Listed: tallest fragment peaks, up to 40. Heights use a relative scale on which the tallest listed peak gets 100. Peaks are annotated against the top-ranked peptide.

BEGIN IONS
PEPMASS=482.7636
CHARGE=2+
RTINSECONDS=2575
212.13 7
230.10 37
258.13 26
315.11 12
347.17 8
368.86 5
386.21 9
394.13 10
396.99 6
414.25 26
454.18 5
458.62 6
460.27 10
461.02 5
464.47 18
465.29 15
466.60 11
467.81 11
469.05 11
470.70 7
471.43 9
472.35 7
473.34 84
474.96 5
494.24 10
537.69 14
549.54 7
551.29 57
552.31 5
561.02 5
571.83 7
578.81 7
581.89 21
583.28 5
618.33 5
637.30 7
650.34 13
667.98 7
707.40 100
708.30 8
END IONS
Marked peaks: 347.17 [y3 +ATR], 494.24 [y4 +F], 551.29 [y5 +G], 650.34 [y6 +V], 707.40 [y7 +G], 258.13 [b2 +(cam)-SL], 315.11 [b3 +G], 414.25 [b4 +V], 618.33 [b6 +GF], 230.10 [a2], 386.21 [a4], 473.34 [precursor-H2O(2+)], 552.31 [y5 M+1], 708.30 [y7 M+1]
Sequence: (cam)-SLGVGFATR - moderate
Neutral mass: 963.513 Da

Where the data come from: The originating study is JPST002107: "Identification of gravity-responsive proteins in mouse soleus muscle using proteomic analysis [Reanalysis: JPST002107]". Sample organism: Mus musculus. The digestion used trypsin. MS instrument: LTQ Orbitrap Elite | fragmentation: CID. Fragment masses are of low resolution, good to about 0.5 m/z.